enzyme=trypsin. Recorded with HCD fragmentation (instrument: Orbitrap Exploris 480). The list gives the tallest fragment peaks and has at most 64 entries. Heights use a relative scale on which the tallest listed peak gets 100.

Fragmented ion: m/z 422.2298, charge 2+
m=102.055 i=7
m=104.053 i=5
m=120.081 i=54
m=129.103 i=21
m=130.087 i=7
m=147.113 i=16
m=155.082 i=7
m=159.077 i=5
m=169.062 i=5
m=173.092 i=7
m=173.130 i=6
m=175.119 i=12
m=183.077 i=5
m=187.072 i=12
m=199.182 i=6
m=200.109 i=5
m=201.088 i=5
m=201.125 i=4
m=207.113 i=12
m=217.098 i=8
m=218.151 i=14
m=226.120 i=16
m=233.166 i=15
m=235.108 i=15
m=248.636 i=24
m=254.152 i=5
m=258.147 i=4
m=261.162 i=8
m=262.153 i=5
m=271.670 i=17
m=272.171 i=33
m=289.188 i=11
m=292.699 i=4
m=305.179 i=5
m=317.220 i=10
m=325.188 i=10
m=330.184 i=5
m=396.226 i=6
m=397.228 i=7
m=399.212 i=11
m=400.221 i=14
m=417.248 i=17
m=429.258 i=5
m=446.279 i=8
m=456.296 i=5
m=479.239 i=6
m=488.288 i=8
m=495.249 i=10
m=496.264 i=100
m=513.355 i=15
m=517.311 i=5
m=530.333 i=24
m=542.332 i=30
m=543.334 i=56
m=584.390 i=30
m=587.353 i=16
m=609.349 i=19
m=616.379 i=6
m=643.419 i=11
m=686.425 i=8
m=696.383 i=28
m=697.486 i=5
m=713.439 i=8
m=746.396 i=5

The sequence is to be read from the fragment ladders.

For precursor m/z 422.2298 and charge 2+: neutral mass 842.445 Da.

y series | from C-terminus | start H2O + H+ (19.018):
y1 175.119: +156.101 = R
y2 262.153: +87.034 = S
y3 399.212: +137.059 = H
y4 496.264: +97.052 = P
y5 609.349: +113.085 = L/I
y6 696.383: +87.034 = S
Last y ion to MH+: 147.07 = F

Result: FSLPHSR, 842.440 Da (calculated). The steps do not tell L from I, so the letters chosen there are not shown by the ladders.

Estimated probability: 99%
Marked peaks: {"496.264": "y4+", "120.081": "immonium F", "696.383": "y6+", "248.636": "y4++", "609.349": "y5+", "235.108": "b2+", "207.113": "a2+", "175.119": "y1+", "399.212": "y3+", "217.098": "b2-H2O+", "479.239": "y4-NH3+", "305.179": "y5++", "330.184": "b3-H2O+", "262.153": "y2+"}
Further peaks fit a co-eluting peptide: EALLQAAK (2+, m/z 422.25): y1+ 147.113, b2+ 201.088, y2+ 218.151, y3+ 289.188, y4+ 417.248, y5+ 530.333, y6+ 643.419